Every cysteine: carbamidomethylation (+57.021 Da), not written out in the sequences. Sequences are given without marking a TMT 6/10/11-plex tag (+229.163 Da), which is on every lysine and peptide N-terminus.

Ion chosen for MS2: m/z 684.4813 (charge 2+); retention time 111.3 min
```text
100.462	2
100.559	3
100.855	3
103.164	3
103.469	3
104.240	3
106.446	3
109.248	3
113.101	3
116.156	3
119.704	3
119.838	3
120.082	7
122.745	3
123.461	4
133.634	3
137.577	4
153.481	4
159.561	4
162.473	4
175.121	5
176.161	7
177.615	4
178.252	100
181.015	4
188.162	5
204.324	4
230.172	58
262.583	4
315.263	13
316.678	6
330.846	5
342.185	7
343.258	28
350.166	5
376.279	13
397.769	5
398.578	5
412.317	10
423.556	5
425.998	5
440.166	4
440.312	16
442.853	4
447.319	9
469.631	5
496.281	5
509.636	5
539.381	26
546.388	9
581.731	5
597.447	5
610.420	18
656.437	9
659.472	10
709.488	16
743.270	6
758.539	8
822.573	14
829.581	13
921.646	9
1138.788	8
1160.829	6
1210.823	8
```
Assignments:
- y(1), 376.279
- y(2), 447.319
- y(3), 546.388
- y(4), 659.472
- y(5), 758.539
- y(6), 829.581
- b(2), 440.312
- b(3), 539.381
- b(4), 610.420
- b(5), 709.488
- b(6), 822.573
- b(7), 921.646
- a(2), 412.317
- cleaved tag, 230.172
Possible peptides:
  PLVAVLVAK: almost certain, 99%
Modified residues: only the fixed ones
Calculated mass: 1366.9318 Da
Precursor error: +11.9 ppm
Matched intensity: 39%
Bond coverage: 7 of 8

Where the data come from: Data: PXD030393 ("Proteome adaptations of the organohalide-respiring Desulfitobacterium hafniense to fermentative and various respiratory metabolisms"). Sample organism: Desulfitobacterium hafniense DCB-2. Sample conditions: strain: DCB-2; material: cells; extract: OFF-Gel peptide fraction; fraction: 12. Proteins were subjected to digestion with trypsin. Run on Orbitrap Fusion Lumos, fragmented with HCD.